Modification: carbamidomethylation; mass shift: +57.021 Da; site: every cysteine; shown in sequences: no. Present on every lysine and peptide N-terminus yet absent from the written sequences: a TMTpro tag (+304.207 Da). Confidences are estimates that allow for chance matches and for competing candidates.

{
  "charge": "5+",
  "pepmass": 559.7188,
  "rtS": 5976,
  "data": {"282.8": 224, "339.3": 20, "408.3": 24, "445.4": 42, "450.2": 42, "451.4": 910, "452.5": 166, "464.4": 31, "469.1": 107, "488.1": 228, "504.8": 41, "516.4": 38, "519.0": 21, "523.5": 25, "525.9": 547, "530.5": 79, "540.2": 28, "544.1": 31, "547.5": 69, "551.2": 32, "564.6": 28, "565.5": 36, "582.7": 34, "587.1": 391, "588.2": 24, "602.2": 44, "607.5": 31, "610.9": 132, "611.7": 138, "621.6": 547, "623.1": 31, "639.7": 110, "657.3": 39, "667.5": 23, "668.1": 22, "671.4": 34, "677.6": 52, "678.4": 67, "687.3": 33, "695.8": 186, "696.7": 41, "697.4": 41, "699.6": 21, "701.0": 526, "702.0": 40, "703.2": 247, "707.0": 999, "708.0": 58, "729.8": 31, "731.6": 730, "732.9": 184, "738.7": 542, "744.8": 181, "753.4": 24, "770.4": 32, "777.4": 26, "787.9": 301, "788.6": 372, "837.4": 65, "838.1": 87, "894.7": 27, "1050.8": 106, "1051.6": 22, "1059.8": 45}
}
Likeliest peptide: VGSHITGGDIYGIVNENSLIK
Match confidence: very strong
Alternative assignments: none
Modified residues: only the fixed ones
Elemental formula: C112[13C]14H206N28[15N]4O38
Calculated mass: 2793.5522 Da
Precursor mass error: +1.9 ppm
Matched intensity: 39%
Source protein: V-type proton ATPase catalytic subunit A (Atp6v1a, P50516)
Organism: Mus musculus
Observed mass: 2793.558 Da
Assigned peaks:
* 282.8 = y2²⁺
* 451.4 = y1
* 452.5 = y1 M+1
* 610.9 = y8²⁺
* 621.6 = b10²⁺
* 677.6 = y3
* 695.8 = y10²⁺
* 703.2 = b11²⁺
* 731.6 = b12²⁺
* 787.9 = b13²⁺
* 837.4 = b14²⁺
* 894.7 = b15²⁺
* 1050.8 = b18-H2O²⁺

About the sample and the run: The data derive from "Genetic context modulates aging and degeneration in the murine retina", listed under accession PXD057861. Sample from Mus musculus. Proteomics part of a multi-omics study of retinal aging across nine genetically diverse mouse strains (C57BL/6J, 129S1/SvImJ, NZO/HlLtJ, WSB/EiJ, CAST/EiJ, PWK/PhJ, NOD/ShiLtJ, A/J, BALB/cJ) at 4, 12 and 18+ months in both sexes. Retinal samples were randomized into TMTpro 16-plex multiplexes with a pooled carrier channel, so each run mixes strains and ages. Sample details: material: retina; mixed conditions: nine mouse strains at 4, 12 and 18 months, both sexes, plus pooled carrier channel. Proteins were subjected to digestion with trypsin. MS instrument: Orbitrap Eclipse | fragmentation: CID. MS2 resolution: low (0.5 m/z tolerance).